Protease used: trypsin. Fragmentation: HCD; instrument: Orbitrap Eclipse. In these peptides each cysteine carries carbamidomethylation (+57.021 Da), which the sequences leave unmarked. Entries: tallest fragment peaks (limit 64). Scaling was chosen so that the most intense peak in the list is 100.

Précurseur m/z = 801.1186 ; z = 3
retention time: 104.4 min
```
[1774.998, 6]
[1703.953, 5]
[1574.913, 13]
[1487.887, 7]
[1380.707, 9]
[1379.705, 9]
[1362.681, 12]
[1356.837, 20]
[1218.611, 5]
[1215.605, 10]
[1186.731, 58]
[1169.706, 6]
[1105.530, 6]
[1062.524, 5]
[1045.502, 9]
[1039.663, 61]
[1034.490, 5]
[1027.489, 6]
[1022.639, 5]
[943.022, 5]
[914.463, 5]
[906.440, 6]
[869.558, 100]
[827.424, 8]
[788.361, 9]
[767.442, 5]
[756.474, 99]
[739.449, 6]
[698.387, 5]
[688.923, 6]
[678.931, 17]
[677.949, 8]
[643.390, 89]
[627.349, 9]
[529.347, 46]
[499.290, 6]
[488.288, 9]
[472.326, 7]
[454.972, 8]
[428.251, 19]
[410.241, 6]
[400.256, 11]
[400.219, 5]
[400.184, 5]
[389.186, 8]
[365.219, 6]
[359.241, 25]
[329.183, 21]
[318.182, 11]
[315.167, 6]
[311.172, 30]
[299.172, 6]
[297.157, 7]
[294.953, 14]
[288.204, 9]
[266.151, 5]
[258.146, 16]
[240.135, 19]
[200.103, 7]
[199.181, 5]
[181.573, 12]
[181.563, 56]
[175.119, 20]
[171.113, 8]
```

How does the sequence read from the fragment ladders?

From precursor m/z 801.1186 and charge 3+, the neutral mass comes to 2400.334 Da.

Here is the y series, read from the C-terminus and starting from water plus a proton (19.018):
y1 175.119: +156.101 = R
y2 288.204: +113.085 = L/I
y3 359.241: +71.037 = A
y4 472.326: +113.085 = L/I
y5 529.347: +57.021 = G
y6 643.390: +114.043 = N
y7 756.474: +113.084 = L/I
y8 869.558: +113.084 = L/I
y(n) 1039.663: +170.105 = possibly A + V, or G + L/I
y(n) 1186.731: +147.068 = F
y(n) 1356.837: +170.106 = possibly A + V, or G + L/I
y(n) 1487.887: +131.050 = M
y(n) 1574.913: +87.026 = S
y(n) 1703.953: +129.040 = E
y(n) 1774.998: +71.045 = A
What remains between the final y ion and the whole peptide (MH+)? 626.34 = a gap, left open

b ladder, starting at 1.007 for a proton, read from the N-terminus:
b2 171.113: +170.106 = possibly A + V, or G + L/I
b3 258.146: +87.033 = S
b4 329.183: +71.037 = A
b5 428.251: +99.068 = V
b6 499.290: +71.039 = A
b7 627.349: +128.059 = Q
b8 698.387: +71.038 = A
b9 827.424: +129.037 = E
b10 914.463: +87.039 = S
b11 1045.502: +131.039 = M
b(n) 1215.605: +170.103 = possibly A + V, or G + L/I
b(n) 1362.681: +147.076 = F

That gives [gap 170.106]SAVAQAESM[gap 170.103]F[gap 170.105]LLNGLALR; these steps do not settle the rest. Leu and Ile weigh the same, so both are written L.

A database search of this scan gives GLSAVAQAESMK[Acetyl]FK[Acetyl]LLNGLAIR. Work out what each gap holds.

- GL: calculated 170.106, observed 170.106
- K[Acetyl]: calculated 170.106, observed 170.103
- K[Acetyl]: calculated 170.106, observed 170.105
Calculated mass 2400.320 Da; observed 2400.334 Da.

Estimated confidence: fairly confident
Labelled peaks: y(1)+ +R (175.119); y(2)+ +I (288.204); y(3)+ +A (359.241); y(4)+ +L (472.326); y(5)+ +G (529.347); y(6)+ +N (643.390); y(7)+ +L (756.474); y(8)+ +L (869.558); y(9)+ +K[Acetyl] (1039.663); y(10)+ +F (1186.731); y(11)+ +K[Acetyl] (1356.837); y(11)++ (678.931); y(12)+ +M (1487.887); y(13)+ +S (1574.913); y(14)+ +E (1703.953); y(15)+ +A (1774.998); b(2)+ +GL (171.113); b(3)+ +S (258.146); b(4)+ +A (329.183); b(5)+ +V (428.251); b(6)+ +A (499.290); b(7)+ +Q (627.349); b(8)+ +A (698.387); b(9)+ +E (827.424); b(10)+ +S (914.463); b(11)+ +M (1045.502); b(12)+ +K[Acetyl] (1215.605); b(13)+ +F (1362.681); y(7)-NH3+ (739.449); y(9)-NH3+ (1022.639); y(10)-NH3+ (1169.706); y(16)-H2O++ (943.022); b(3)-H2O+ (240.135); b(4)-H2O+ (311.172); b(5)-H2O+ (410.241); b(11)-H2O+ (1027.489); a(5)+ (400.256); AQ internal (200.103); VAQ internal (299.172); K[Acetyl]F internal (318.182); SMK[Acetyl] internal (389.186); AQAE internal (400.184); K[Acetyl]FK[Acetyl] internal (488.288)